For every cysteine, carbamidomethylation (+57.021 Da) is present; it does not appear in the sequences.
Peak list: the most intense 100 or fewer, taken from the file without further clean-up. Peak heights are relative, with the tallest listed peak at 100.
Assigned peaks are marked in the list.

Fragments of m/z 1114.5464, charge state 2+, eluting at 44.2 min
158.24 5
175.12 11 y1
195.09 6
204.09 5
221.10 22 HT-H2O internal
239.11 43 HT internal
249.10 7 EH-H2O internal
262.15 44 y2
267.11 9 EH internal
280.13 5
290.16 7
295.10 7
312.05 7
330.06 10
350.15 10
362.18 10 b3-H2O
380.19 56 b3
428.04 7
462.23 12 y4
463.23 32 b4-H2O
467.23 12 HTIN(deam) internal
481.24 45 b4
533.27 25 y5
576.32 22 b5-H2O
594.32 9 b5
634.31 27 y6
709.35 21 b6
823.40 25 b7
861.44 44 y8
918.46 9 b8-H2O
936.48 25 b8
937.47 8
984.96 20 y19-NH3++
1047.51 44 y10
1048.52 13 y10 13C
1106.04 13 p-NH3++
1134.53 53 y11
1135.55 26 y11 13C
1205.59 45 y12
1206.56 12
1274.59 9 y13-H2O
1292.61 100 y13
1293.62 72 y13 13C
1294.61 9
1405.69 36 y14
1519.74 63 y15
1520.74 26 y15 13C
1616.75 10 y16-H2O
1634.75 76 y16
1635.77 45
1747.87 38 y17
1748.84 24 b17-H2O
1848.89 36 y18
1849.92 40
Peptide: LEHTIN(deam)NLSASGENLTAAESR (confidence 95%)
Mods: deamidation on N6; Theoretical neutral mass: 2227.0717 Da; Cleavages seen: 15 of 20; From protein: Flagellin (hag, P02968); Protein positions: 242-262; Species: Bacillus subtilis; Precursor neutral mass: 2227.078 Da

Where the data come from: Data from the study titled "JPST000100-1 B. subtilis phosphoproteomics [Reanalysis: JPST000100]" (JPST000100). The sample originates from Bacillus subtilis. Sample details: extract: phosphopeptide enrichment. Digest: trypsin. Instrument of acquisition: TripleTOF 5600.